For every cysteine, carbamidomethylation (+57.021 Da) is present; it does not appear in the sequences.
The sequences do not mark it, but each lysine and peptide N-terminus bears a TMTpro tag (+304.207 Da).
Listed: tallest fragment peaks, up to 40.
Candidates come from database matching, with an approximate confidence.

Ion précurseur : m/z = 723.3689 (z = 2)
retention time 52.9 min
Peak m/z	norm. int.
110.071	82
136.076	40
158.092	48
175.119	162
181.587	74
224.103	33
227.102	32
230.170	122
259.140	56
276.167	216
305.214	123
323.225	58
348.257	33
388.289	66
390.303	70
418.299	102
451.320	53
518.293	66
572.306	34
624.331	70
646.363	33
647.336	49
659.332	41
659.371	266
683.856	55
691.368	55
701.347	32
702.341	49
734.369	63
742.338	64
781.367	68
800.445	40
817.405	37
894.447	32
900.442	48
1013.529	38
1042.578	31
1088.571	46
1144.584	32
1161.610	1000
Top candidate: LM(ox)M(ox)SELETR [secure, 99%]
Modified residues: oxidation on M2 and oxidation on M3
Chemical formula: C53[13C]7H105N13[15N]2O21S2
Calculated mass: 1444.7226 Da
Error: +0.4 ppm
Share of listed intensity explained: 29%
Species: Mus musculus
Precursor neutral mass: 1444.723 Da
Residues whose order the peaks leave open: L6-E7
Fragment annotation: 158.092 (y1-NH3), 175.119 (y1), 259.140 (y2-NH3), 276.167 (y2), 305.214 (tag ion), 390.303 (a1), 418.299 (b1), 518.293 (y4), 647.336 (y5), 691.368 (precursor-CH4SO^2), 734.369 (y6), 817.405 (y7-CH4SO)

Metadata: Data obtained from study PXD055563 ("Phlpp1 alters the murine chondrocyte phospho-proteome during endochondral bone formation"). The biological source of the sample is Mus musculus. Experimental condition: material: chondrocytes; extract: total protein (unenriched); fraction: 08. Proteolysis was carried out with trypsin. These spectra were measured on Orbitrap Fusion Lumos.